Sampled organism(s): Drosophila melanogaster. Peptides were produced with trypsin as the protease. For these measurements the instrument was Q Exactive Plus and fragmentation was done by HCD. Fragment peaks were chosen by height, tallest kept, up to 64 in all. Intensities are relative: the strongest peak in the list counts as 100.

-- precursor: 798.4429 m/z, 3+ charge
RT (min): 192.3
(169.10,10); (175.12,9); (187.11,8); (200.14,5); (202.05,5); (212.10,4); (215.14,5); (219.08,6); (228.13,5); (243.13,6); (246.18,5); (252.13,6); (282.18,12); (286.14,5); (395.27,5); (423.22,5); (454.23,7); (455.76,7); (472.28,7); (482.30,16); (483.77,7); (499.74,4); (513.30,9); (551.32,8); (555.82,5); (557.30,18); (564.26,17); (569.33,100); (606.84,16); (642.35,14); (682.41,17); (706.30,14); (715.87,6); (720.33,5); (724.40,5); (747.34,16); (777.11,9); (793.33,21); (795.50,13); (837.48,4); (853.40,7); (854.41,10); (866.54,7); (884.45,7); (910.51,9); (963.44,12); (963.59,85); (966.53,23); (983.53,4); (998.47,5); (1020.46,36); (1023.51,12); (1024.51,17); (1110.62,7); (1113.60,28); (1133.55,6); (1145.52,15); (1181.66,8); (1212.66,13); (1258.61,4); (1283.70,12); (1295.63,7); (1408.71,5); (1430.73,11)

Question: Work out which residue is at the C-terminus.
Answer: Lysine, K.

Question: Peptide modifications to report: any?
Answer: Yes, modified as follows: oxidation on M13.

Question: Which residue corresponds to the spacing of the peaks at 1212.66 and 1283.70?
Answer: The distance between the peaks is 71.04, which fits the residue mass of alanine (A), 71.04.

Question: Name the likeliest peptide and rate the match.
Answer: KLVGDPNLEFVAM[+15.9949]PALLPPEVK 99%

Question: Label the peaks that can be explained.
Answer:
internal PA 169.10
internal NL-28 200.14
internal PN 212.10
internal LE-28 215.14
internal AM[+15.9949] 219.08
internal NL 228.13
internal LE 243.13
y2 246.18
internal PAL 282.18
internal PALL 395.27
internal PPEV 423.22
internal PNLE 454.23
y4 472.28
y9(2+) 482.30
b9(2+) 483.77
b5 513.30
y5-18 551.32
y10(2+) 555.82
b10(2+) 557.30
y5 569.33
b11(2+) 606.84
b12(2+) 642.35
y6 682.41
b13(2+) 715.87
b7 724.40
p-64(3+) 777.11
y7 795.50
b8 837.48
y8 866.54
y9 963.59
b9 966.53
y10 1110.62
b10 1113.60
y11 1181.66
b11 1212.66
b12 1283.70
b13 1430.73

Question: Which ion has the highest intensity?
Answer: The ion y5 accounts for m/z 569.33: the last 5 residues (PPEVK), charge 1+.

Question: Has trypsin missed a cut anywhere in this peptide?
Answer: 1: after K1.

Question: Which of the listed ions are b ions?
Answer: b5, b7, b8, b9, b10, b11, b12 and b13.